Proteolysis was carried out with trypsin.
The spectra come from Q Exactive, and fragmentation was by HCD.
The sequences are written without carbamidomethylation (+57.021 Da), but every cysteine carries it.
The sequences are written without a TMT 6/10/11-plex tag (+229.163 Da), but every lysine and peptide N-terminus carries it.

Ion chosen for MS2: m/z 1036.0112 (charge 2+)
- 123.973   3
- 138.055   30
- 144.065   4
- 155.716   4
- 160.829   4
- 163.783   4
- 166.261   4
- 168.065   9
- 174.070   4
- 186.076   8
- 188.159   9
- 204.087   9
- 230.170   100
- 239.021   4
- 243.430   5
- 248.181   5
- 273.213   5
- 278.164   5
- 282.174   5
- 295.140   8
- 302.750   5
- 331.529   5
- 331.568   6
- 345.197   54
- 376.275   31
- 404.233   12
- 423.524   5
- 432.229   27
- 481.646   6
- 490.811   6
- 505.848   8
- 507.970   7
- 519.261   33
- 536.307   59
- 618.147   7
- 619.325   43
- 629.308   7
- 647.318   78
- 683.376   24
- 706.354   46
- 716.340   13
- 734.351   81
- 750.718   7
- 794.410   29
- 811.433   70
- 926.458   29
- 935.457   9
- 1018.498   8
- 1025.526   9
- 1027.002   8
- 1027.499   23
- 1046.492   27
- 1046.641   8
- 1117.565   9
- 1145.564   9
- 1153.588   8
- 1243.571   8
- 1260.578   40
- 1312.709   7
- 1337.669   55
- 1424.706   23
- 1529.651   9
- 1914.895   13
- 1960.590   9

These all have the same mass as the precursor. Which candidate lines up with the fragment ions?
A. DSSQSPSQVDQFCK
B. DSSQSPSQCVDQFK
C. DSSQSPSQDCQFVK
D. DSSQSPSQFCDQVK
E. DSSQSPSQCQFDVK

Candidate A: DSSQSPSQVDQFCK. Count the b and y ions that match: 17 for A, 11 for B, 11 for C, 11 for D and 11 for E.

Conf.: firm
Matched peaks: 230.170 whole tag | 345.197 b1 | 376.275 y1 | 404.233 a2 | 432.229 b2 | 519.261 b3 | 536.307 y2 | 619.325 a4 | 629.308 b4-H2O | 647.318 b4 | 683.376 y3 | 706.354 a5 | 716.340 b5-H2O | 734.351 b5 | 794.410 y4-NH3 | 811.433 y4 | 926.458 y5 | 1018.498 a8 | 1025.526 y6 | 1027.002 precursor-H2O²⁺ | 1027.499 precursor-NH3²⁺ | 1046.492 b8 | 1117.565 a9 | 1145.564 b9 | 1153.588 y7 | 1243.571 b10-NH3 | 1260.578 b10 | 1337.669 y9 | 1424.706 y10